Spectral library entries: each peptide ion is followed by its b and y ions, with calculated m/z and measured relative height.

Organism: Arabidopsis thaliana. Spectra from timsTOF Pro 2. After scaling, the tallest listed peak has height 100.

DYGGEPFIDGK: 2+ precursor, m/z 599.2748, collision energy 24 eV
319.161; 83 = y3 / 522.183; 83 = b5 / 676.366; 80 = y6 / 862.430; 62 = y8 / 919.452; 100 = y9

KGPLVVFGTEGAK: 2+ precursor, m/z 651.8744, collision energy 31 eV
275.171; 81 = y3 / 396.261; 54 = b4 / 495.329; 68 = b5 / 505.262; 68 = y5 / 562.283; 69 = y6 / 594.397; 100 = b6 / 709.352; 97 = y7 / 808.420; 49 = y8
899.535; 58 = b9 / 907.488; 28 = y9 / 1020.572; 6 = y10 / 1028.578; 47 = b10 / 1085.599; 48 = b11 / 1117.625; 14 = y11 / 1156.636; 46 = b12 / 1174.647; 40 = y12

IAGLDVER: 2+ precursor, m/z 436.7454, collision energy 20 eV
355.234; 38 = b4 / 403.230; 36 = y3 / 518.257; 71 = y4 / 631.341; 38 = y5 / 688.362; 56 = y6 / 759.400; 100 = y7

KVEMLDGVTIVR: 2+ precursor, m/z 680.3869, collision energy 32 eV
357.213; 51 = b3 / 488.319; 78 = y4 / 644.409; 100 = y6 / 759.436; 71 = y7 / 872.520; 78 = y8 / 1003.560; 80 = y9 / 1132.603; 52 = y10

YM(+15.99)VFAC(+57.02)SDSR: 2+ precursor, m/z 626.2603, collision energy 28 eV
311.106; 35 = b2 / 410.174; 51 = b3 / 624.241; 47 = y5 / 628.280; 45 = b5 / 695.278; 54 = y6 / 842.346; 100 = y7 / 941.415; 47 = y8

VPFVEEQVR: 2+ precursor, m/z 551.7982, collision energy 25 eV
531.289; 100 = y4 / 660.331; 50 = y5 / 759.400; 98 = y6 / 906.468; 93 = y7 / 1003.521; 96 = y8